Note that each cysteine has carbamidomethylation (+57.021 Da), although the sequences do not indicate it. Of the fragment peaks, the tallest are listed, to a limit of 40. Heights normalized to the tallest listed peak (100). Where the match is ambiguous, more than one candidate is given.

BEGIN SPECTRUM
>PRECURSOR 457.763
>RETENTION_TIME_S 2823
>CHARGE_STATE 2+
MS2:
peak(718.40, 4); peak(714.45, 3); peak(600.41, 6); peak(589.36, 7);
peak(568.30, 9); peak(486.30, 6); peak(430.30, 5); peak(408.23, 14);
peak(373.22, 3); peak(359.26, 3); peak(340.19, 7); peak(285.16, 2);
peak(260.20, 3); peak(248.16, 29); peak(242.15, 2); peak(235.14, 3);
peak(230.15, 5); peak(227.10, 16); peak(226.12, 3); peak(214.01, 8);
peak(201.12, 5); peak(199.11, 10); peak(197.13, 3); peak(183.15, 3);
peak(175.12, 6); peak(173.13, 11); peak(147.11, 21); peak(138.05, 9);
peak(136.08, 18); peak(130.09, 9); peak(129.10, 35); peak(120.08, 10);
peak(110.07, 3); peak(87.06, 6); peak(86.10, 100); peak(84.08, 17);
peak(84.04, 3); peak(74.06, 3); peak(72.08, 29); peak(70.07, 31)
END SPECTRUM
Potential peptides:
1) VPEILDTK [98%]
Formula: C41H71N9O14 | Backbone bonds with an ion: 5 of 7 | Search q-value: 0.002 | Neutral mass: 913.511 Da
Peak annotations:
Imm-P: 70.07
Imm-V: 72.08
Imm-T: 74.06
Imm-E-H2O: 84.04
Imm-K-NH3: 84.08
Imm-L/I: 86.10
y1-H2O: 129.10
y1-NH3: 130.09
y1: 147.11
b2: 197.13
int(PE-CO): 199.11
int(PE): 227.10
y2-H2O: 230.15
y2: 248.16
int(PEI): 340.19
y7++: 408.23
int(PEILD): 568.30
y5: 589.36
y6: 718.40

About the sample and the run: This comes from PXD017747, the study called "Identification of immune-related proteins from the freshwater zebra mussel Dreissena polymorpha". Source organism: Dreissena polymorpha. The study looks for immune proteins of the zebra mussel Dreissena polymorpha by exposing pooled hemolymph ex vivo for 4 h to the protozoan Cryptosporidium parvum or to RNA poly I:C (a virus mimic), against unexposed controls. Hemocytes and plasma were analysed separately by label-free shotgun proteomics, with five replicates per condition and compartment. Digestion enzyme: trypsin. Measurements were performed with Q Exactive HF as the instrument.